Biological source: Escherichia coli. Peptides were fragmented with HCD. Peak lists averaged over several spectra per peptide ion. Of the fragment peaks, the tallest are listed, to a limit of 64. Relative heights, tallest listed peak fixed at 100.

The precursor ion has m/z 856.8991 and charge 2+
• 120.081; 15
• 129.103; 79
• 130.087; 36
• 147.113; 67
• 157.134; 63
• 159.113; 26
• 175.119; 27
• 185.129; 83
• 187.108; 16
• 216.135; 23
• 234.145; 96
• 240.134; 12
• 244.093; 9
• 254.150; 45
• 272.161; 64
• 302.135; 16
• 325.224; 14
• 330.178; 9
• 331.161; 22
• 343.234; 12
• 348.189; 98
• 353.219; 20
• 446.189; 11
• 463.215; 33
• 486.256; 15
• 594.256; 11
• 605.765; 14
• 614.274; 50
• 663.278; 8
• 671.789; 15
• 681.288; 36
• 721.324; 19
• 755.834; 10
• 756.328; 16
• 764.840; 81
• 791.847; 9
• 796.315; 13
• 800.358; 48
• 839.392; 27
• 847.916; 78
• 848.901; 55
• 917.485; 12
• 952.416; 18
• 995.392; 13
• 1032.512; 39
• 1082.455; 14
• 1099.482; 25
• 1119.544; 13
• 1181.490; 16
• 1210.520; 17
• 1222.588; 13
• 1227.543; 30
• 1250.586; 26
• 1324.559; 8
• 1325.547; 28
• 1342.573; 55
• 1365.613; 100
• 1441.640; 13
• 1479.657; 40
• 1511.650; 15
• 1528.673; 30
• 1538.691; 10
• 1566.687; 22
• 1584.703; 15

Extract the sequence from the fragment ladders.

The 2+ precursor ion, m/z 856.8991, has neutral mass 1711.784 Da.

y series, C-terminal end first, starting from the mass of water plus a proton (19.018):
y1 147.113: +128.095 = K
y2 234.145: +87.032 = S
y3 348.189: +114.044 = N
y4 463.215: +115.026 = D
y5 594.256: +131.041 = M
y6 681.288: +87.032 = S
y7 796.315: +115.027 = D
y8 952.416: +156.101 = R
y9 1099.482: +147.066 = F
y10 1227.543: +128.061 = Q
y11 1342.573: +115.030 = D
y12 1441.640: +99.067 = V
y13 1528.673: +87.033 = S
Between the last y ion and the whole peptide (MH+): 184.12 = a gap consistent with A + L/I

b ladder from the N-terminus, baseline proton = 1.007:
b2 185.129: +184.122 = a gap consistent with A + L/I
b3 272.161: +87.032 = S
b5 486.256: +214.095 = a gap consistent with D + V
b? 917.485: +431.229 = a gap of unknown composition
b? 1032.512: +115.027 = D
b? 1119.544: +87.032 = S
b? 1250.586: +131.042 = M
b? 1365.613: +115.027 = D
b? 1479.657: +114.044 = N
b? 1566.687: +87.030 = S
Delta mass, final b ion to full peptide (MH+ minus water): 128.09 = K

That gives <184.122>SVDQFRDSMDNSK; these steps do not settle the rest.

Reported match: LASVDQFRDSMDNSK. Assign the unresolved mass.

- LA: calculated 184.121, observed 184.122
Calculated mass 1711.784 Da; observed 1711.784 Da.

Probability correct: 99%
Matched peaks: 1365.613 b12, 348.189 y3, 234.145 y2, 185.129 b2, 764.840 y13²⁺, 129.103 y1-H2O, 147.113 y1, 272.161 b3, 157.134 a2, 1342.573 y11, 614.274 y10²⁺, 800.358 y14²⁺, 254.150 b3-H2O, 1479.657 b13, 1032.512 b9, 130.087 y1-NH3, 681.288 y6, 463.215 y4, 1227.543 y10, 1528.673 y13, 1325.547 y11-NH3, 1250.586 b11, 159.113 internal SV-CO, 1099.482 y9, 216.135 y2-H2O, 331.161 y3-NH3, 1566.687 b14, 353.219 b4-H2O, 721.324 y12²⁺, 952.416 y8, 1210.520 y10-NH3, 302.135 internal SVD, 756.328 y13-NH3²⁺, 187.108 internal SV, 486.256 b5, 1511.650 y13-NH3, 671.789 y11²⁺, 120.081 imm(F), 1082.455 y9-NH3, 605.765 y10-NH3²⁺, 796.315 y7, 1119.544 b10, 1222.588 a11, 1441.640 y12, 917.485 b8, 446.189 y4-NH3, 594.256 y5, 1538.691 a14, 755.834 y13-H2O²⁺, 791.847 y14-NH3²⁺, 330.178 y3-H2O, 244.093 internal DQ, 1324.559 y11-H2O, 663.278 y6-H2O